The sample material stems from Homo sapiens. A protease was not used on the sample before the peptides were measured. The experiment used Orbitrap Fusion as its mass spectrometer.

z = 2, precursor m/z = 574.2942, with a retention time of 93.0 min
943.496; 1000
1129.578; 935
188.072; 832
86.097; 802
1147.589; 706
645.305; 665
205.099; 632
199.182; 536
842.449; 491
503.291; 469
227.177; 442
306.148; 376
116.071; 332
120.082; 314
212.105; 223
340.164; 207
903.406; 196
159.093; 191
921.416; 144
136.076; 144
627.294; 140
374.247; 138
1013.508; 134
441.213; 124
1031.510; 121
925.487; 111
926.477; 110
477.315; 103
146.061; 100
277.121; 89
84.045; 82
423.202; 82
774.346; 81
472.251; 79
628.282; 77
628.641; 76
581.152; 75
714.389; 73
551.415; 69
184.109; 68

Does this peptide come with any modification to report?
The answer is no.

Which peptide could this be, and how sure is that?
* ILFEPNQTW - 99%

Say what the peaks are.
Imm-E-H2O = 84.045; Imm-L/I = 86.097; Imm-F = 120.082; Imm-W = 159.093; int PN-CO = 184.109; a2+ = 199.182; y1+ = 205.099; int PN = 212.105; b2+ = 227.177; int FE = 277.121; y2+ = 306.148; int PNQ = 340.164; b3+ = 374.247; int PNQT = 441.213; b4+ = 503.291; y5-H2O+ = 627.294; y5-NH3+ = 628.282; y5+ = 645.305; b6+ = 714.389; y6+ = 774.346; b7+ = 842.449; y7-H2O+ = 903.406; y7+ = 921.416; b8-H2O+ = 925.487; b8-NH3+ = 926.477; b8+ = 943.496; precursor+ = 1147.589

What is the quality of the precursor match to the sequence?
Using the theoretical m/z of 574.2928, one obtains an error of +2.5 ppm.

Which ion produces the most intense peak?
For m/z 943.496, the assignment is b8+: the first 8 residues (ILFEPNQT), charge 1+.